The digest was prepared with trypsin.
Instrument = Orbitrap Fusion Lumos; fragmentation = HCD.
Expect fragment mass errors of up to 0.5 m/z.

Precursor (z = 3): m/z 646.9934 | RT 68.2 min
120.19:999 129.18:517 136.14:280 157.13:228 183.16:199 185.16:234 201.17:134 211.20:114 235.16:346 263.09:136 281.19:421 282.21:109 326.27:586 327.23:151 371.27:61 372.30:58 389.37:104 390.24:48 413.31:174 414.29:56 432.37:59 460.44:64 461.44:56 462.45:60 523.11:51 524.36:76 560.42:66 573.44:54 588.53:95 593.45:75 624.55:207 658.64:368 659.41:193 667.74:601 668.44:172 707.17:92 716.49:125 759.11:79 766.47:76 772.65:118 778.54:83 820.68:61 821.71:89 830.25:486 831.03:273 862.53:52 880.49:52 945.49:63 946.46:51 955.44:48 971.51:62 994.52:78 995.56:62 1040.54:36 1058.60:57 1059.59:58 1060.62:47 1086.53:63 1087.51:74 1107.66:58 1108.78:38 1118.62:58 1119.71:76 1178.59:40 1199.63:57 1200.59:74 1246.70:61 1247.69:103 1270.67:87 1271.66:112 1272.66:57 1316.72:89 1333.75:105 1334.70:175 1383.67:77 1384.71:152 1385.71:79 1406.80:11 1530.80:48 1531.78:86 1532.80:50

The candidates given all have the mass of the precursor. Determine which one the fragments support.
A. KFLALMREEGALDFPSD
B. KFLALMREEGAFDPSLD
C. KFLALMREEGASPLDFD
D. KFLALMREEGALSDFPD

Which one? C, KFLALMREEGASPLDFD.

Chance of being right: 0.99
Peaks accounted for: [(281.19, "y2"), (389.37, "b3"), (460.44, "b4"), (573.44, "b5"), (1118.62, "b9"), (588.53, "b10++"), (1246.70, "b11"), (1333.75, "b12"), (667.74, "b12++"), (772.65, "b14++"), (830.25, "b15++"), (263.09, "y2-H2O"), (371.27, "b3-H2O"), (971.51, "b8-H2O"), (658.64, "b12-H2O++"), (120.19, "immonium F")]